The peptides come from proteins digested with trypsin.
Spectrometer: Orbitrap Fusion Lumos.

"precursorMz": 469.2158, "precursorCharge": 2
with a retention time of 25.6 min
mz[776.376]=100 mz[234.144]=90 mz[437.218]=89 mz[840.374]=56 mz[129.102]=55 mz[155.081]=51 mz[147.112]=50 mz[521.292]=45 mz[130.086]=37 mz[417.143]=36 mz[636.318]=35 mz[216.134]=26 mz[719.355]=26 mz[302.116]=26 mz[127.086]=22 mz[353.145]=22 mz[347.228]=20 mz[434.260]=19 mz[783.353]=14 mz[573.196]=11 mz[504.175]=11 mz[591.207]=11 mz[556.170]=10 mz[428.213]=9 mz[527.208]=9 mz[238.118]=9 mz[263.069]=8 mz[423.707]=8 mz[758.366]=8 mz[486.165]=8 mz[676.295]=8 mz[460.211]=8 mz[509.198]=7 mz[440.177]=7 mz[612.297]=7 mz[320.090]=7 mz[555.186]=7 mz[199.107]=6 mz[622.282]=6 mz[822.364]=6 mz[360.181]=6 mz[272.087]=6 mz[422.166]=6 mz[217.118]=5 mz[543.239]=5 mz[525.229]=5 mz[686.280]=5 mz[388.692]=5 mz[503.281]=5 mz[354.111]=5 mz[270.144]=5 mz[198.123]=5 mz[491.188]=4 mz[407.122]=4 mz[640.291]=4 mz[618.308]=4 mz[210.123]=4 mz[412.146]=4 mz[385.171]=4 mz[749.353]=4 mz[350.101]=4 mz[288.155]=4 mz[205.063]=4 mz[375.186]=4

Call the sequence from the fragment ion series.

Given a precursor m/z of 469.2158 and a charge of 2+, the neutral mass equals 936.417 Da.

y-ion series, C-terminus onward, starting at 19.018 (water plus a proton):
y1 147.112: +128.094 = K
y2 234.144: +87.032 = S
y3 347.228: +113.084 = L/I
y4 434.260: +87.032 = S
y5 521.292: +87.032 = S
y6 636.318: +115.026 = D
y7 783.353: +147.035 = M(+15.99)
y8 840.374: +57.021 = G
Interval from the last y ion to the full peptide (MH+): 97.05 = P

b ladder as read from the N-terminus, with a proton (1.007) as the base:
b2 155.081: +154.074 = a gap that could be G + P
b3 302.116: +147.035 = M(+15.99)
b4 417.143: +115.027 = D
b5 504.175: +87.032 = S
b6 591.207: +87.032 = S
From: last b ion; to: whole peptide (MH+ - H2O); difference: 328.21 = a gap that this step does not resolve

Matched peptide: PGM[Oxidation]DSSLSK. Calculated mass: 936.422 Da. The steps do not tell L from I, so the letters chosen there are not shown by the ladders.

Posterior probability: 99%
Assigned peaks: y(1) 147.112; y(2) 234.144; y(3) 347.228; y(4) 434.260; y(5) 521.292; y(6) 636.318; y(7) 783.353; y(8) 840.374; b(2) 155.081; b(3) 302.116; b(4) 417.143; b(5) 504.175; b(6) 591.207; y(1)-18 129.102; y(1)-17 130.086; y(2)-18 216.134; y(2)-17 217.118; y(5)-18 503.281; y(6)-18 618.308; y(7)-64 719.355; y(8)-64 776.376; y(8)-18 822.364; b(3)-64 238.118; b(4)-64 353.145; b(5)-64 440.177; b(5)-18 486.165; b(6)-64 527.208; b(6)-18 573.196; b(7)-64 640.291; b(7)-18 686.280; a(2) 127.086; precursor-64^2 437.218; precursor-18^2 460.211; internal-GM[Oxidation] 205.063; internal-M[Oxidation]D 263.069; internal-SSL-18 270.144; internal-SSL 288.155; internal-GM[Oxidation]D 320.090; internal-M[Oxidation]DS 350.101; internal-SSLS 375.186; internal-GM[Oxidation]DS 407.122